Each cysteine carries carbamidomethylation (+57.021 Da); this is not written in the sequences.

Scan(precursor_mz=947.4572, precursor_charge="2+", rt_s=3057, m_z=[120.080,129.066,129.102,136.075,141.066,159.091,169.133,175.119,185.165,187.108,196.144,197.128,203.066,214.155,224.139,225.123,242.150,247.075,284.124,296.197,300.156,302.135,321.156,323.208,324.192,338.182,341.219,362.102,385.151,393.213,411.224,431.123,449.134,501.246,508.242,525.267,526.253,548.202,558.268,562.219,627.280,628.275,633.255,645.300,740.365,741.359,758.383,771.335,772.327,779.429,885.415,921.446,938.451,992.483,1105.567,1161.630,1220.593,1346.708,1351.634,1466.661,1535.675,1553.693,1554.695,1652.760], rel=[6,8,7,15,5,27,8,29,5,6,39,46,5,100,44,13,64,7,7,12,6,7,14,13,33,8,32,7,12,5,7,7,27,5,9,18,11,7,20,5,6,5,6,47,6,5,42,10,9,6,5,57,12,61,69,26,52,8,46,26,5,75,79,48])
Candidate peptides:
* QLVSDMDLAYLSGYYR [0.99]
Modifications: none | Molecular formula: C85H128N20O27S | Calculated monoisotopic mass: 1892.8978 Da | Error: +1.1 ppm | Bond coverage: 14 of 15 | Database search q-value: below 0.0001 | Order taken from the database: Q1-L2
Assigned peaks:
mz,ion
214.16,a2
1554.70,y13 iso1
1553.69,y13
1105.57,y9
242.15,b2
992.48,y8
921.45,y7
1220.59,y10
1652.76,y14
645.30,y5
1351.63,y11
224.14,b2-H2O
758.38,y6
324.19,b3-NH3
341.22,b3
175.12,y1
449.13,SDMD internal
1466.66,y12
558.27,y4
525.27,b5-H2O
136.08,Imm-Y
321.16,y2-NH3
323.21,b3-H2O
225.12,b2-NH3
938.45,prec-H2O^2+
526.25,b5-NH3
771.34,b7-H2O
338.18,y2
284.12,VSD-H2O internal
362.10,DMD internal
247.08,DM internal
411.22,b4-NH3
302.14,VSD internal
187.11,VS internal
300.16,DLA internal
741.36,y6-NH3
628.28,y5-NH3
501.25,y3
1535.68,y13-H2O
203.07,SD internal

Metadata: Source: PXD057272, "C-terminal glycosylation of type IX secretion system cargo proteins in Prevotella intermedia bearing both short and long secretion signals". Sample: Prevotella intermedia ATCC 25611 = DSM 20706. Anaerobic culture 24 h; membrane, vesicle and culture fluid fractions; partial TFMS deglycosylation; SDS-PAGE into 12 gel segments, in-gel trypsin digestion; nanoLC-MS/MS on Orbitrap Fusion Lumos with FAIMS (-25/-45 V), HCD and targeted CID. Experimental condition: strain: ATCC 25611; medium: brain-heart infusion and tryptic soy broth with hemin, vitamin K and cysteine; time: 24 h growth. The protease here was trypsin. The spectra were recorded on Orbitrap Fusion Lumos.